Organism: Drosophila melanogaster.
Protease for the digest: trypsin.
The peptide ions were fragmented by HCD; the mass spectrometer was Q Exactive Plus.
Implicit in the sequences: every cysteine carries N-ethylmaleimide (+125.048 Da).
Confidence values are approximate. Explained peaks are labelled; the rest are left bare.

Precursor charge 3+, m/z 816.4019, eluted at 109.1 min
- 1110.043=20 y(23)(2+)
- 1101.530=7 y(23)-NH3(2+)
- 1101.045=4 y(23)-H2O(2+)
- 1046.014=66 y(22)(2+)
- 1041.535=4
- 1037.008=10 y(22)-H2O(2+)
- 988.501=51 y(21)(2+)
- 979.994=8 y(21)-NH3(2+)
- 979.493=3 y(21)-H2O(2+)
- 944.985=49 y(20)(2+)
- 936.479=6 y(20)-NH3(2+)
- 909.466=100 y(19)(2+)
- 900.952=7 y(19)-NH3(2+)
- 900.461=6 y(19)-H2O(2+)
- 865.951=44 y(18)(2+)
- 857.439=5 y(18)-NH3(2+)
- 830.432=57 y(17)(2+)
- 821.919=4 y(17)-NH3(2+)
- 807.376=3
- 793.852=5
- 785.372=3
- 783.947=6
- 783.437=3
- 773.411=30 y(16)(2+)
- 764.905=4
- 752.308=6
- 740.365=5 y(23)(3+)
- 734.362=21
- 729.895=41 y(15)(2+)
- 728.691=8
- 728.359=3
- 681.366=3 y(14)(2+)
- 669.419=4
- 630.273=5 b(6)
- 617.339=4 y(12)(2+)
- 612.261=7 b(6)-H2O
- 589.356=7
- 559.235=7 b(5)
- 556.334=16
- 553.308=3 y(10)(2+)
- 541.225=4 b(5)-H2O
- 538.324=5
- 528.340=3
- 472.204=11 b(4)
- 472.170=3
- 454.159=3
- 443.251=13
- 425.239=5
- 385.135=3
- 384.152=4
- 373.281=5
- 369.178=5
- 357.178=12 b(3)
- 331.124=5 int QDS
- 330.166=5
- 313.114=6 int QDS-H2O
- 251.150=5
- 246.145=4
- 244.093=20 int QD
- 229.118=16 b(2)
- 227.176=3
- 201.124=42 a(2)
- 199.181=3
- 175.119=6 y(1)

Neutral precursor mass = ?
Using (m/z − 1.00728) × 3, the mass is 2446.184 Da.

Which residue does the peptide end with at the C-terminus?
Arginine (R).

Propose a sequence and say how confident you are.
{"DIQDSASANSPGAGAGTSVVSRPFR": 0.99}